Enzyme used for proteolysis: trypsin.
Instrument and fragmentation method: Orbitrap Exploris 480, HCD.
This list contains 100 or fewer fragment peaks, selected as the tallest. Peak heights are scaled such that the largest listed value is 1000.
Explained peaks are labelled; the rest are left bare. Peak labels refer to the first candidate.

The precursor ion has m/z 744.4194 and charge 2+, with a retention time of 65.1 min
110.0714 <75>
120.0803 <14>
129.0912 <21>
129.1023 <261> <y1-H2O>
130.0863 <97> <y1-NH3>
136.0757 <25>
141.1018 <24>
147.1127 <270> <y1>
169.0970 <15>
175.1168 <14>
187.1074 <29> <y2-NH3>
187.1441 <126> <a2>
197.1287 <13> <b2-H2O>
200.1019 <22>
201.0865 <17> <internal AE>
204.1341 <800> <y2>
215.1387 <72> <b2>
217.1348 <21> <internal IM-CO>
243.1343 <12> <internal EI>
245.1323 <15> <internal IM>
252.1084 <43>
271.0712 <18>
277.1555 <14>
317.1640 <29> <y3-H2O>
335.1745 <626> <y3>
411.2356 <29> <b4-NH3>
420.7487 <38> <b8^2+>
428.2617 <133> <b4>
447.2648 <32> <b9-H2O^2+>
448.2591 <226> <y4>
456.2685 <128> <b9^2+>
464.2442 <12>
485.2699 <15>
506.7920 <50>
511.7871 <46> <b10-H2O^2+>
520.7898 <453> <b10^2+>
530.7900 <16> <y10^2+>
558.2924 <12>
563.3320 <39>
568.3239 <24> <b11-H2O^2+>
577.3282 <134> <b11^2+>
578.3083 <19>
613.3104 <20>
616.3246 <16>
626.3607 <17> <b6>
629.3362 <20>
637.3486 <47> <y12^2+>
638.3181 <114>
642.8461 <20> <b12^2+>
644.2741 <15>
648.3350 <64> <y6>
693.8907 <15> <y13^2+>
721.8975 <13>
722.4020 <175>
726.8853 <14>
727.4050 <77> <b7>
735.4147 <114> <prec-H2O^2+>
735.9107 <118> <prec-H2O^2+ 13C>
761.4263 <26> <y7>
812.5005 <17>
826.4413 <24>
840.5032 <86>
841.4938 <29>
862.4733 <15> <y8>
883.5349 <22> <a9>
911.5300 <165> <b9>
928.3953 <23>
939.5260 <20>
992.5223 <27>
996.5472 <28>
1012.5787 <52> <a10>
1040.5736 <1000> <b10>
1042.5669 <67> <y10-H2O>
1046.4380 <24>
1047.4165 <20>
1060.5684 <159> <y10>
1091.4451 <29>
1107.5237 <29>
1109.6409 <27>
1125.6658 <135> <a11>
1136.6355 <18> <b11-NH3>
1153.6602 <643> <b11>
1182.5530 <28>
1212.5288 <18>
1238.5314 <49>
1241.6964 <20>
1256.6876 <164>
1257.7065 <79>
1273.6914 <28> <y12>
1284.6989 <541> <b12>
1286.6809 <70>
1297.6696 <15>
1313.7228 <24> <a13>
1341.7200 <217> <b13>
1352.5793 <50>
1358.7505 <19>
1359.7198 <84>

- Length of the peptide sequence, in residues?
  Number of residues: 14.

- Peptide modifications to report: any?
  Nope.

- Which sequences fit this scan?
  TLGRPTTLAEIMGK
Est. probability: 0.99